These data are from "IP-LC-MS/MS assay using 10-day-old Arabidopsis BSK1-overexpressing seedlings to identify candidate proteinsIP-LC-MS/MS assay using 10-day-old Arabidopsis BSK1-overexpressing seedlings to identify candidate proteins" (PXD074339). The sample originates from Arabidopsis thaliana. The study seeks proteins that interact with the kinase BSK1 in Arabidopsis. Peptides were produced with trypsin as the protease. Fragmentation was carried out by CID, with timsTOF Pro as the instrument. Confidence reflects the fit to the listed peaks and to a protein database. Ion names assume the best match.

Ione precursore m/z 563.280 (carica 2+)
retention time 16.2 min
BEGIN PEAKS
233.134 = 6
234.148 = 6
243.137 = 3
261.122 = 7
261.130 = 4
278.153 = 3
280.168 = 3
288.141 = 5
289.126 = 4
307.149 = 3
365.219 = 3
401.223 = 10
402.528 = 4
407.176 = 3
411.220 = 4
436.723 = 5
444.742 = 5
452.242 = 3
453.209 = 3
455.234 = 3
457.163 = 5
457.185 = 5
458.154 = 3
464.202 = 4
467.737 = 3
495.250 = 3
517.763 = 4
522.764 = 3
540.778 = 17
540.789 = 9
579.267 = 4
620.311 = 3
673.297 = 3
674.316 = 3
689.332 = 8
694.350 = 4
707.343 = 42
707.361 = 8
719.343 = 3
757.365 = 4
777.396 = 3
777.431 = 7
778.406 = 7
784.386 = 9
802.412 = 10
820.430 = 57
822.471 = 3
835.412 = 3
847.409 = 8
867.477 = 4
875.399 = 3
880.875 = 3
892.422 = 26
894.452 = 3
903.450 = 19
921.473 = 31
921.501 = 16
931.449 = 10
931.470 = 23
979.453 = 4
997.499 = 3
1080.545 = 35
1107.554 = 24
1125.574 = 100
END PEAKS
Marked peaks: 234.148: y2 +SK | 464.202: y4 +DD | 620.311: y5 +R | 707.343: y6 +S | 820.430: y7 +I | 921.473: y8 +T | 777.396: b6 | 892.422: b7 +D | 979.453: b8 +S | 689.332: y6-H2O | 802.412: y7-H2O | 903.450: y8-H2O | 452.242: y8-H2O 2+ | 288.141: b2-H2O | 401.223: b3-H2O | 875.399: b7-NH3 | 278.153: a2
Proposed sequence: [Carbamidomethyl]-FTISRDDSK
Confidence in the match: 80%
Runners-up: [Carbamidomethyl]-FTLSRDDSK - 10%
Mass alone cannot separate the I and L versions.
Precursor neutral mass: 1124.545 Da